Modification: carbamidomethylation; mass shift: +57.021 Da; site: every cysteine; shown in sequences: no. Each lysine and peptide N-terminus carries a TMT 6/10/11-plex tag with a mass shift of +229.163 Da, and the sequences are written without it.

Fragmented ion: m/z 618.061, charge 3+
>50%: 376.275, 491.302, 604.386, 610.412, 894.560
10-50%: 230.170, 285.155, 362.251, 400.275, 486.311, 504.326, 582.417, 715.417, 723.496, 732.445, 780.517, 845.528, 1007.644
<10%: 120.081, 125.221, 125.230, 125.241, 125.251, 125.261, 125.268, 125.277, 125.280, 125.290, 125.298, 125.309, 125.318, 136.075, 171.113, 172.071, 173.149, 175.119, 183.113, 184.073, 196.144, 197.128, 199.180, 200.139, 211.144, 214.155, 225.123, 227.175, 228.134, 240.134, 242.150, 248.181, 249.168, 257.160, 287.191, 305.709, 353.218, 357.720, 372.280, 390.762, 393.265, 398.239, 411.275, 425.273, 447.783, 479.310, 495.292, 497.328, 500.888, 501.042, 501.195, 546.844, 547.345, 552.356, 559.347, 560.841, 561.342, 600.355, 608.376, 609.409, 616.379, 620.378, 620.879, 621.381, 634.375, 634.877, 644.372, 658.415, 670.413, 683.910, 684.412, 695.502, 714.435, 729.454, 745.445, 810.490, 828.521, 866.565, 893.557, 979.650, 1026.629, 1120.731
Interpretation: GLPLLGNLLQLDK
How sure: very high
Other candidates: nothing close
Modified residues: only the fixed ones
Molecular formula: C80[13C]8H152N18[15N]2O22
Calculated monoisotopic mass: 1851.1599 Da
Share of listed intensity explained: 69%
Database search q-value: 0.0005
Marked peaks: 171.11 (internal LG) | 172.07 (internal GN) | 199.18 (internal LL-CO) | 200.14 (internal NL-CO) | 211.14 (internal LP) | 214.16 (internal LQ-CO) | 227.18 (internal LL) | 228.13 (internal NL) | 230.17 (tag ion) | 242.15 (internal LQ) | 285.16 (internal LGN) | 287.19 (b1) | 357.72 (y4-H2O^2) | 372.28 (a2) | 376.28 (y1) | 398.24 (internal LLGN) | 400.28 (b2) | 491.30 (y2) | 495.29 (internal PLLGN) | 497.33 (b3) | 582.42 (a4) | 604.39 (y3) | 608.38 (internal PLLGNL) | 610.41 (b4) | 695.50 (a5) | 714.44 (y4-H2O) | 715.42 (y4-NH3) | 723.50 (b5) | 732.45 (y4) | 780.52 (b6) | 845.53 (y5) | 866.57 (a7) | 894.56 (b7) | 979.65 (a8) | 1007.64 (b8) | 1120.73 (b9)

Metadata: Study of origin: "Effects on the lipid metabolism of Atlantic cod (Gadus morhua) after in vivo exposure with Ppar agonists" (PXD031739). Taxon: Gadus morhua. The sample: material: liver. The peptides result from digestion with trypsin. Mass spectrometer: Q Exactive. Fragmentation method: HCD.